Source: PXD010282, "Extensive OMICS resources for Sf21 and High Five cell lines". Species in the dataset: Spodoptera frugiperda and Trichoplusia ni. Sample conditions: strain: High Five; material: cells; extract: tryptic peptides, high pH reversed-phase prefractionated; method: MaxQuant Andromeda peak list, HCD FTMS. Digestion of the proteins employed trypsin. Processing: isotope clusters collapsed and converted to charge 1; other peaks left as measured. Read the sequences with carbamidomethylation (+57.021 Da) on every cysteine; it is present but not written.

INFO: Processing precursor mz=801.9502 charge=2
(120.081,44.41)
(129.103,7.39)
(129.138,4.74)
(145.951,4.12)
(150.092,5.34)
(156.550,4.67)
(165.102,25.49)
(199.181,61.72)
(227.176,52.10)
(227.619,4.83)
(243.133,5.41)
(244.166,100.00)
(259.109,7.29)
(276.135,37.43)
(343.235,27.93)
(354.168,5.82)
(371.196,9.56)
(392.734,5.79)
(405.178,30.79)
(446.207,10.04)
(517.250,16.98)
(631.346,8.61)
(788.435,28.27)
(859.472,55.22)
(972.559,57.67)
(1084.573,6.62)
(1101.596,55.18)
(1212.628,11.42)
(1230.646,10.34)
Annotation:
| m/z | ion |
|---|---|
| 244.166 | y2 |
| 343.235 | y3 |
| 788.435 | y7 |
| 859.472 | y8 |
| 972.559 | y9 |
| 1101.596 | y10 |
| 227.176 | b2 |
| 631.346 | b5 |
| 129.103 | y1-H2O |
| 1084.573 | y10-NH3 |
| 1212.628 | y11-NH3 |
| 199.181 | a2 |
| 243.133 | int. EL |
| 276.135 | int. FQ |
| 371.196 | int. QEL |
| 405.178 | int. FQE |
| 446.207 | int. SMNI |
| 120.081 | immonium F |
Ranking:
* LLFQELASMNIVPK | firm
Monoisotopic mass: 1601.8851 Da
Mass error: +0.5 ppm
Intensity explained: 86%
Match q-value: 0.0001
Measured neutral mass: 1601.886 Da
Stretches of unproven order: F3-Q4, S8-I11, P13-K14